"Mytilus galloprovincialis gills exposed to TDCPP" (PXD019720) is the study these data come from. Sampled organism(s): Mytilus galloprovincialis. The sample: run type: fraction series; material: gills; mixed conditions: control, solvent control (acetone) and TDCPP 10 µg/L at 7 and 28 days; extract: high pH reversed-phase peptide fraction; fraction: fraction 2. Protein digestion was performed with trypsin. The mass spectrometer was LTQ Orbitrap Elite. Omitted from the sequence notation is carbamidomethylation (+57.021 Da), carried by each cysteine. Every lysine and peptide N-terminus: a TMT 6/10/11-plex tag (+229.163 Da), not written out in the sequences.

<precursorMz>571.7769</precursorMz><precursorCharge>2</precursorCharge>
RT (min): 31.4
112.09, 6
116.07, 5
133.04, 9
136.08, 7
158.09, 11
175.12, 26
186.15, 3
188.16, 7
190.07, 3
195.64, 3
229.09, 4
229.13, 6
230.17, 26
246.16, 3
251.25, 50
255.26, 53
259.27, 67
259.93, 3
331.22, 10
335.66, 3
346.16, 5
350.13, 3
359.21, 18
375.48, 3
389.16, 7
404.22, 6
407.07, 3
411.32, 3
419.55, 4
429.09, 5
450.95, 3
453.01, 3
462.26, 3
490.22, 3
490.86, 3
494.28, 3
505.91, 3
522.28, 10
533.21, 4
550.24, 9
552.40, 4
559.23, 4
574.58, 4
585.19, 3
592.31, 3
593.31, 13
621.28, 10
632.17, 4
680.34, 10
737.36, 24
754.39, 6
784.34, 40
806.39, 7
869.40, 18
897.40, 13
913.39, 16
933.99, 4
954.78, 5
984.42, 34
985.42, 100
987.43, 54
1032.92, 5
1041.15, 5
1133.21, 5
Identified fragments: 175.12: y1 | 246.16: y2 | 550.24: y5 | 621.28: y6 | 784.34: y7 | 359.21: b1 | 522.28: b2 | 593.31: b3 | 680.34: b4 | 737.36: b5 | 897.40: b6 | 158.09: y1-NH3 | 229.13: y2-NH3 | 389.16: y3-NH3 | 533.21: y5-NH3 | 331.22: a1 | 494.28: a2 | 869.40: a6 | 112.09: imm(R-NH3) | 133.04: imm(C(cam)) | 136.08: imm(Y) | 230.17: whole tag
Call: EYASGCAR [near certain, 99%]
Molecular formula: C44[13C]4H76N13[15N]O16S
Theoretical neutral mass: 1141.5389 Da
Precursor mass error: +0.3 ppm
Backbone bonds with an ion: 7 of 7
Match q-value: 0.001
Precursor neutral mass: 1141.539 Da
Stretches of unproven order: none